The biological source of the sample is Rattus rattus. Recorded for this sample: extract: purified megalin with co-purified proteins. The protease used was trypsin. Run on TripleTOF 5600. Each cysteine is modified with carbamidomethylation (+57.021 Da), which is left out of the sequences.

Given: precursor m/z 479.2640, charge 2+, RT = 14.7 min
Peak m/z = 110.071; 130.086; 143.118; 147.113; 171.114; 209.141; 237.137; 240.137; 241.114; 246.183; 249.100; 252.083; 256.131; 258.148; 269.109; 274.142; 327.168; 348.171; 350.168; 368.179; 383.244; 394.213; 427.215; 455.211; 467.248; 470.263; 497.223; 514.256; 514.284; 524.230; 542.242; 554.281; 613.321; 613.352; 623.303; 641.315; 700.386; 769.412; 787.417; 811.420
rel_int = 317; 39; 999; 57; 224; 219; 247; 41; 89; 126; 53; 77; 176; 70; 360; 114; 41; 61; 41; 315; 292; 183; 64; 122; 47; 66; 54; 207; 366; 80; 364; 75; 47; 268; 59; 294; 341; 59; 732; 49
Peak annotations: 147.113 is y1; 246.183 is y2; 383.244 is y3; 514.284 is y4; 613.352 is y5; 700.386 is y6; 787.417 is y7; 394.213 is y7(2+); 171.114 is b2; 258.148 is b3; 811.420 is b8; 130.086 is y1-17; 769.412 is y7-18; 240.137 is b3-18; 327.168 is b4-18; 143.118 is a2; 470.263 is precursor-18(2+); 209.141 is int HV-28; 237.137 is int HV; 241.114 is int MH-28; 256.131 is int SSV-18; 269.109 is int MH; 274.142 is int SSV; 368.179 is int VMH; 455.211 is int SVMH; 467.248 is int VMHV; 110.071 is H immonium
Peptide: GISSVMHVK, almost certain, 99%
Modified residues: none
Matched intensity: 80%
Precursor neutral mass: 956.513 Da
Order not fixed by the main ion series: G1-I2